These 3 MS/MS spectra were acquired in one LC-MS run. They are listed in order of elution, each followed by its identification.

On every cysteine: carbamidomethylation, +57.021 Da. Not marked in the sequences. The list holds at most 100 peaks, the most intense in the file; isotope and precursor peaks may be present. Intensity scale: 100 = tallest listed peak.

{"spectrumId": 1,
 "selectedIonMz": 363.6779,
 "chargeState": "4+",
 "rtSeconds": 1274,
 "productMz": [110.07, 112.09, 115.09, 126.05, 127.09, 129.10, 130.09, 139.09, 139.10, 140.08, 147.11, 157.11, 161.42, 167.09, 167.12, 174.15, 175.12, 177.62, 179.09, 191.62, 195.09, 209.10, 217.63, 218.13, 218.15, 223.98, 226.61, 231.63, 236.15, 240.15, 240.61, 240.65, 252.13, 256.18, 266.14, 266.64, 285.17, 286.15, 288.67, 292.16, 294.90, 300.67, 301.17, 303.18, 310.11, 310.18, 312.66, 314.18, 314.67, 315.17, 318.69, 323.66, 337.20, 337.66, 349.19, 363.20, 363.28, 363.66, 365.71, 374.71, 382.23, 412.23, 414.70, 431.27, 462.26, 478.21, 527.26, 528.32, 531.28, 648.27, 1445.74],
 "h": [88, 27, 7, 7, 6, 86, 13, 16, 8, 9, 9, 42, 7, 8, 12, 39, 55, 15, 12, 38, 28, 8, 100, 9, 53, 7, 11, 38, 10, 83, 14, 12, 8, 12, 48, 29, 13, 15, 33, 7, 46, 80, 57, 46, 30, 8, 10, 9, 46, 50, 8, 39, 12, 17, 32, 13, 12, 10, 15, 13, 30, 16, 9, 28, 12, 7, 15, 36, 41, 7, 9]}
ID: RRS[Phospho]PPPGPDGHAK
Confidence: 0.99
Bond coverage: 8 of 12
Peaks accounted for:
ion	m/z
immonium H	110.07
immonium R-NH3	112.09
y1-H2O	129.10
y1-NH3	130.09
y1	147.11
b2(2+)	157.11
b3-H3PO4(2+)	191.62
y2	218.15
b4-H3PO4(2+)	240.15
b3(2+)	240.61
b4-H3PO4(2+) 13C	240.65
int PPG	252.13
b5-H3PO4(2+)	288.67
int DGH	310.11
y6(2+)	312.66
b6-H3PO4(2+)	337.20
b5(2+)	337.66
b7-H3PO4(2+)	365.71
b3-H3PO4	382.23
y4	412.23
b7(2+)	414.70
int PDGHA	478.21
y5	527.26

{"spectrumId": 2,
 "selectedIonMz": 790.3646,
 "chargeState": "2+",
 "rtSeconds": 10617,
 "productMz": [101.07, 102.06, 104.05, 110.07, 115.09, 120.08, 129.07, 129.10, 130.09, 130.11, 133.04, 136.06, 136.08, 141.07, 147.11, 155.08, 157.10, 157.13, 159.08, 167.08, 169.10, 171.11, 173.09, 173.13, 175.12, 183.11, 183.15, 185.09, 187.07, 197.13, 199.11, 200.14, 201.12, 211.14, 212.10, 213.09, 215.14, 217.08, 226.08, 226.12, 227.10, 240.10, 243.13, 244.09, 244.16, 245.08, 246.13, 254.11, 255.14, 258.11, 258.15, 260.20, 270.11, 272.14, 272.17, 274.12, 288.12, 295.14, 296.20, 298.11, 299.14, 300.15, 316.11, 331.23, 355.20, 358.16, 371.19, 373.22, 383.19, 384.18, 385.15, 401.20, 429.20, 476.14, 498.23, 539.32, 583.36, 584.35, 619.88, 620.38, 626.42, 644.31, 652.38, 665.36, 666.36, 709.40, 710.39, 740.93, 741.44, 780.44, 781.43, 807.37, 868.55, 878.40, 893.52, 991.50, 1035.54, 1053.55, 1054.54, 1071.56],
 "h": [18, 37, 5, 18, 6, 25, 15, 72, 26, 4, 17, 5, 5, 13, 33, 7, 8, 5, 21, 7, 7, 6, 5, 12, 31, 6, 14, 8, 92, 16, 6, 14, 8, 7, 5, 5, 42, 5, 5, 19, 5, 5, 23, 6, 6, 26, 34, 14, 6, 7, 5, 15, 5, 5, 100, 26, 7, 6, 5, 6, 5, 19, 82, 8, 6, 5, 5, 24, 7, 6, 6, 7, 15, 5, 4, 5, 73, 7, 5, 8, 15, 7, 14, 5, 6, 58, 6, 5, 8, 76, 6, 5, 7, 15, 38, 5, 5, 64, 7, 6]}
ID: ADEICIAGS[Phospho]PLTPR
Confidence: 0.99
Bond coverage: 9 of 13
Peaks accounted for:
ion	m/z
int AG-CO	101.07
immonium E	102.06
int AG	129.07
immonium C(cam)	133.04
a2	159.08
int TP-CO	171.11
y1	175.12
int PL-CO	183.15
b2	187.07
int LT-H2O	197.13
int TP	199.11
int PL	211.14
int LT	215.14
int DE-CO	217.08
int EI	243.13
int DE	245.08
int IC-CO	246.13
y2-NH3	255.14
y2	272.17
int IC	274.12
a3	288.12
b3-H2O	298.11
b3	316.11
int DEI	358.16
y3	373.22
a4	401.20
b4	429.20
y5	583.36
y6-H3PO4	652.38
y7-H3PO4	709.40
y8-H3PO4	780.44
y7	807.37
y9-H3PO4	893.52
y9	991.50
y10-H3PO4	1053.55

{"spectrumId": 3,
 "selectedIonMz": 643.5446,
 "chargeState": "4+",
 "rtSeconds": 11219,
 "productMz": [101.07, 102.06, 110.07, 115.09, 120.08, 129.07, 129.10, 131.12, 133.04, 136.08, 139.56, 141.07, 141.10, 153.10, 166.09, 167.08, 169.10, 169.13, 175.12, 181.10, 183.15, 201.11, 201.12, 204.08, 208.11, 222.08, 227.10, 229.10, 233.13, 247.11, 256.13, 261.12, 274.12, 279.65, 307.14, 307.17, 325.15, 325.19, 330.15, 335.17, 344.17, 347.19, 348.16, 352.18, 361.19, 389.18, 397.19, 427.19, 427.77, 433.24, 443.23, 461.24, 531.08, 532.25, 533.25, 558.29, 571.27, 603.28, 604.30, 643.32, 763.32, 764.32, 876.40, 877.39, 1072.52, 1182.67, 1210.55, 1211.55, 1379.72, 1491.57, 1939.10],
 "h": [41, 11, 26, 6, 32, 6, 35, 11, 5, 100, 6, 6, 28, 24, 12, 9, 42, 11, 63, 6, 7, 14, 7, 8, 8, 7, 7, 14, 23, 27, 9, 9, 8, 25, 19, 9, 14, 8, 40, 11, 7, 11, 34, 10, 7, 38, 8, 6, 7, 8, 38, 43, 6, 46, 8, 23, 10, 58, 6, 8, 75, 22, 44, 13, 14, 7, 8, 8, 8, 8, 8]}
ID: VM[Oxidation]TIPYQPMPASS[Phospho]PVICAGGQDR
Confidence: 0.90
Other candidates: VM[Oxidation]TIPYQPMPAS[Phospho]SPVICAGGQDR, 0.05
Bond coverage: 10 of 22
Peaks accounted for under the best match:
ion	m/z
immonium Q	101.07
int AG	129.07
immonium C(cam)	133.04
immonium Y	136.08
int PA-CO	141.10
int PA	169.10
y1	175.12
b2-H2O	229.10
int PY-CO	233.13
b2	247.11
int PAS	256.13
int PY	261.12
int IC	274.12
b3-H2O	330.15
b3	348.16
int PYQ	389.18
int PMPA	397.19
a4	433.24
b4-H2O	443.23
b4	461.24
y5	532.25
y5 13C	533.25
b5	558.29
y11-H3PO4(2+)	571.27
y6	603.28
y7	763.32
y7 13C	764.32
y8	876.40
y10	1072.52

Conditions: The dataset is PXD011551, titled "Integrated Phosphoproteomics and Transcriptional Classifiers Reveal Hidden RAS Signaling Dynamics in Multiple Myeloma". Material from Homo sapiens was analysed. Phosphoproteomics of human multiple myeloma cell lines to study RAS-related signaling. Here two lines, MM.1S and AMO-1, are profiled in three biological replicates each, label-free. Cells lysed in guanidine HCl, trypsin digested, desalted on C18, phosphopeptides enriched by Fe3+-IMAC; nanoLC 3.5 h gradient on C18, Q Exactive Plus, data-dependent HCD, label-free. Proteins were digested with trypsin. Instrument: Q Exactive Plus, HCD.